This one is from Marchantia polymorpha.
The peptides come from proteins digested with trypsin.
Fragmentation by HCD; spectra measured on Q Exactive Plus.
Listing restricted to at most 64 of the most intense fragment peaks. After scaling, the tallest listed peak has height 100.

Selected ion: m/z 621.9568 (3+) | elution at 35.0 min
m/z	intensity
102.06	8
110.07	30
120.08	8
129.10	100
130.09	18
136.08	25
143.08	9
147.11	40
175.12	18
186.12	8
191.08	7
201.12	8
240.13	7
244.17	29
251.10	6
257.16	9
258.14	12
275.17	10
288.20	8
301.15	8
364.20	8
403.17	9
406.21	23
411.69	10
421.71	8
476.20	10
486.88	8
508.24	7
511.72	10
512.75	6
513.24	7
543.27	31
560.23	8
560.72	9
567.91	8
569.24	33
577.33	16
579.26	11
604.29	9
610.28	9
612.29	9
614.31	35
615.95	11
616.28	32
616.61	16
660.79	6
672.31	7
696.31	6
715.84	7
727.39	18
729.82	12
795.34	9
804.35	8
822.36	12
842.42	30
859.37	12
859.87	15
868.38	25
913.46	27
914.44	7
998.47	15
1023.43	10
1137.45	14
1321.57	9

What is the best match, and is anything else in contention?
KGDKDYDEADLAHMQK (high)

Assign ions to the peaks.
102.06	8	imm E
110.07	30	imm H
120.08	8	?
129.10	100	y1-18
130.09	18	y1-17
136.08	25	imm Y
143.08	9	?
147.11	40	y1
175.12	18	?
186.12	8	b2
191.08	7	?
201.12	8	?
240.13	7	?
244.17	29	?
251.10	6	?
257.16	9	y2-18
258.14	12	y2-17
275.17	10	y2
288.20	8	?
301.15	8	b3
364.20	8	y6^2+
403.17	9	b7-17^2+
406.21	23	y3
411.69	10	b7^2+
421.71	8	y7^2+
476.20	10	b8^2+
486.88	8	?
508.24	7	?
511.72	10	b9^2+
512.75	6	y9-18^2+
513.24	7	y9-17^2+
543.27	31	y4
560.23	8	b10-18^2+
560.72	9	b10-17^2+
567.91	8	?
569.24	33	b10^2+
577.33	16	?
579.26	11	y10^2+
604.29	9	?
610.28	9	?
612.29	9	?
614.31	35	y5
615.95	11	precursor-18^3+
616.28	32	precursor-17^3+
616.61	16	?
660.79	6	y11^2+
672.31	7	?
696.31	6	?
715.84	7	?
727.39	18	y6
729.82	12	b13^2+
795.34	9	b14^2+
804.35	8	b7-18
822.36	12	b7
842.42	30	y7
859.37	12	b15^2+
859.87	15	y15-17^2+
868.38	25	y15^2+
913.46	27	y8
914.44	7	?
998.47	15	?
1023.43	10	?
1137.45	14	b10
1321.57	9	b12

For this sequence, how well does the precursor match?
m/z calculated: 621.9562. Resulting error: +0.9 ppm.

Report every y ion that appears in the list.
y1, y2, y3, y4, y5, y6, y7, y8, y10, y11 and y15.